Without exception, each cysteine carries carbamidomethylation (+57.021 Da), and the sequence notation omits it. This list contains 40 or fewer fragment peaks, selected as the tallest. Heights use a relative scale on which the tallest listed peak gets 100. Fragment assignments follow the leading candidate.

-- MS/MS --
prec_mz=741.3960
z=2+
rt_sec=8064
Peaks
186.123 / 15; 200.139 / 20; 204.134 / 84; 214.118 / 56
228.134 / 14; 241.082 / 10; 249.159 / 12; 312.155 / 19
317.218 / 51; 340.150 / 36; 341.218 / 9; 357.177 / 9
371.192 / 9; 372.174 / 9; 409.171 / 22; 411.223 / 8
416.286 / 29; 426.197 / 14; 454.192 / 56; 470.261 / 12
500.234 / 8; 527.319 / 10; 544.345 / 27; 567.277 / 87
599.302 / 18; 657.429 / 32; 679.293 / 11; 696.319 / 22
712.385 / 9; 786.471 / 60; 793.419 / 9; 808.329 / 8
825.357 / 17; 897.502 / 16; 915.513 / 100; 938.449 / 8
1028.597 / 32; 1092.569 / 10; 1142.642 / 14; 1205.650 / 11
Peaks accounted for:
- 793.419: y7
- 1092.569: y10
- 1205.650: y11
- 249.159: a2
Proposed sequence: YILGELGEIYGVR (50%)

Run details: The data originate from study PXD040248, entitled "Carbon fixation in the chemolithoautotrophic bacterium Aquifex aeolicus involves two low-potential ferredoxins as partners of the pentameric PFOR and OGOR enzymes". Organism(s): Aquifex aeolicus. Recorded for this sample: strain: VF5; material: cells; medium: SME mineral medium with thiosulfate under H2/CO2; time: late exponential phase; extract: total protein extract (5% SDS), S-Trap digestion. Peptides were produced with trypsin as the protease. MS instrument: Q Exactive | fragmentation: HCD.